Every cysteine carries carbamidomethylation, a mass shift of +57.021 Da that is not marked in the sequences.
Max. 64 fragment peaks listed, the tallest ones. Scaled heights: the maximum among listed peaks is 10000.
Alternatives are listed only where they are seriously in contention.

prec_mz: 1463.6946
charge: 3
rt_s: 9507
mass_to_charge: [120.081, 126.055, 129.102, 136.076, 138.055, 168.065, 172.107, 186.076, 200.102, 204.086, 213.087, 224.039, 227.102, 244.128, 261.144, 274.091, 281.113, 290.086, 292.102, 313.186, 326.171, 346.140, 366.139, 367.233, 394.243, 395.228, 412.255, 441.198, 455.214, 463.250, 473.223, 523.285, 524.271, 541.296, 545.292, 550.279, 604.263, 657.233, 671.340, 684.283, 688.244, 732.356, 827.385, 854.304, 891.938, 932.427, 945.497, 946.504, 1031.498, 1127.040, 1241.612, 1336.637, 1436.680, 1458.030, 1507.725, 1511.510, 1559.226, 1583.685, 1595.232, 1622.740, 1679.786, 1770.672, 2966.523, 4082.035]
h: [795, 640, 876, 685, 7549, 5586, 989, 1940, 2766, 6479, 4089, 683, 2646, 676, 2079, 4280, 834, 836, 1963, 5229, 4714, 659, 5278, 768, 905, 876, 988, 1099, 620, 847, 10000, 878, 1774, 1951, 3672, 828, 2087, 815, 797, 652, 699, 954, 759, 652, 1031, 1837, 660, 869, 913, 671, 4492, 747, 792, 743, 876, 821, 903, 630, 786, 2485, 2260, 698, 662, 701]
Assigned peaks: 120.081 imm(F), 129.102 y1-H2O, 136.076 imm(Y), 172.107 a2, 200.102 b2, 313.186 b3, 394.243 b4-H2O, 395.228 b4-NH3, 412.255 b4, 455.214 y8-NH3^2, 463.250 y4, 523.285 b5-H2O, 524.271 b5-NH3, 541.296 b5, 550.279 y5, 671.340 b6-NH3, 827.385 y7, 891.938 y16^2, 932.427 b8, 1031.498 b9, 1127.040 y20^2, 1241.612 y11, 1336.637 y24^2, 1458.030 prec-NH3^3, 1559.226 y28^2, 1679.786 y31^2
Call: QALVEFEDVLGACN[Deamidated]AVNYAADNQIYIAGHPAFVNYSTSQK (0.75); or QALVEFEDVLGACNAVN[Deamidated]YAADNQIYIAGHPAFVNYSTSQK (0.10)
Too few site-determining ions to place the modification firmly.
Protein: Heterogeneous nuclear ribonucleoprotein L (HNRNPL, P14866) | Protein positions: 139-178 | Neutral mass: 4388.062 Da

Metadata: Organism of origin: Homo sapiens. Sample conditions: method: strong cation exchange fractionation; extract: strong cation exchange peptide fraction; fraction: SCX fraction 2. The protease here was trypsin. MS2 fragmentation method: HCD.